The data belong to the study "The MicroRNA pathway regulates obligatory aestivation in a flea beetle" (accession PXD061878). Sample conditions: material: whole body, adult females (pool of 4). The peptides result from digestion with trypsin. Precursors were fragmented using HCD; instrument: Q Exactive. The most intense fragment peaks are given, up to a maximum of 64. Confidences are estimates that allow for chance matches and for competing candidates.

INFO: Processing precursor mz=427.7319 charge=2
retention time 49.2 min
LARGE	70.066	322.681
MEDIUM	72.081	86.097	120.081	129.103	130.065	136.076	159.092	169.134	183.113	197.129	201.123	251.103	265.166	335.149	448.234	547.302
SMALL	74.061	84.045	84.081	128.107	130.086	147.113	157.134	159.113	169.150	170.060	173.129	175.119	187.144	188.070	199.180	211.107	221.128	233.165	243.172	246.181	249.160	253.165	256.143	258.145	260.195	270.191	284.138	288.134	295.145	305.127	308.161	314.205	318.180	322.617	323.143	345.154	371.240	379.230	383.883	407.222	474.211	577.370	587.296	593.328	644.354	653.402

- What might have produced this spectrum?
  {"[-17.0265]-QVPVLC[+57.0215]R": 0.99}

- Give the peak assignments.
  immonium P = 70.066, immonium V = 72.081, a1 = 84.045, immonium L/I = 86.097, int VP-CO = 169.134, y1 = 175.119, a2 = 183.113, int VP = 197.129, b2 = 211.107, b3 = 308.161, y5++ = 322.681, y2 = 335.149, y3 = 448.234, y4 = 547.302, y5 = 644.354

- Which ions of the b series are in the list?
  b2 and b3.

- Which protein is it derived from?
  UBC core domain-containing protein (PSYICH_LOCUS12463, A0A9P0D8U9), residues 103 to 109.